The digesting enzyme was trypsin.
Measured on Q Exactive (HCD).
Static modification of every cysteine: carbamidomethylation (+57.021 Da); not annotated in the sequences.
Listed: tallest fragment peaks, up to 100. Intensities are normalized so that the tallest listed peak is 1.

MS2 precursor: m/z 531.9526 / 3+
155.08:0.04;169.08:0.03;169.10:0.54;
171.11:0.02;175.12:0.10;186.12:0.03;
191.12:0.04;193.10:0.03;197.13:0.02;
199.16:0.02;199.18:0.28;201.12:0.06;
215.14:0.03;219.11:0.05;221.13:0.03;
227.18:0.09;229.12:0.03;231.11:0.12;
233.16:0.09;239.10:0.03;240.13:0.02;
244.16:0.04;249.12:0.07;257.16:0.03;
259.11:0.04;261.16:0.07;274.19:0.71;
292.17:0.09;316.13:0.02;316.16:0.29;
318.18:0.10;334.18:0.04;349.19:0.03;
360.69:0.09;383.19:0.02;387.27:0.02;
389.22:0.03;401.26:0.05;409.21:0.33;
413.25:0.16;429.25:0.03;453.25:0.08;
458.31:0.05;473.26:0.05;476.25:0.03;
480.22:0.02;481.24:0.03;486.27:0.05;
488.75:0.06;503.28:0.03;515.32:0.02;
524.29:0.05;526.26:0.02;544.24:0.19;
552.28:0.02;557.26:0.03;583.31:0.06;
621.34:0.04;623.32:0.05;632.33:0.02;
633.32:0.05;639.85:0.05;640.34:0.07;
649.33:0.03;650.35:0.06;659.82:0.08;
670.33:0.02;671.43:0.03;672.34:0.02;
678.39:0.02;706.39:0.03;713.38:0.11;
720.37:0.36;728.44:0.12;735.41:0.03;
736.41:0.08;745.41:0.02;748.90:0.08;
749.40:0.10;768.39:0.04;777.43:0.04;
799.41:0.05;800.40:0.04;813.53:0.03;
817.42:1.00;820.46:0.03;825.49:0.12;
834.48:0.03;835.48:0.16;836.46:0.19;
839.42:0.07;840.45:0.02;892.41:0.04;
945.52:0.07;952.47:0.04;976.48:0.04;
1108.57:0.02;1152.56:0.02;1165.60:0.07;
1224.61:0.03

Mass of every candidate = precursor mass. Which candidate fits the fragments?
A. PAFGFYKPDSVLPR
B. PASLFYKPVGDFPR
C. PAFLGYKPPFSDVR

C fits best.

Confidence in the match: 99%
Labelled peaks: 169.10 b2, 171.11 int LG, 175.12 y1, 191.12 int AF-CO, 219.11 int AF, 233.16 int FL-CO, 257.16 y2-NH3, 261.16 int FL, 274.19 y2, 292.17 int YK, 316.16 b3, 318.18 int FLG, 334.18 int LGY, 349.19 int GYK, 360.69 y6++, 389.22 y3, 401.26 a4, 409.21 y7++, 429.25 b4, 473.26 y8++, 476.25 y4, 481.24 int FLGY, 486.27 b5, 544.24 int PPFSD, 583.31 y10++, 621.34 a6, 623.32 y5, 639.85 y11++, 649.33 b6, 713.38 y12++, 720.37 y6, 748.90 y13++, 749.40 y13++ M+1, 777.43 b7, 799.41 y7-H2O, 800.40 y7-NH3, 817.42 y7, 945.52 y8, 1108.57 y9, 1165.60 y10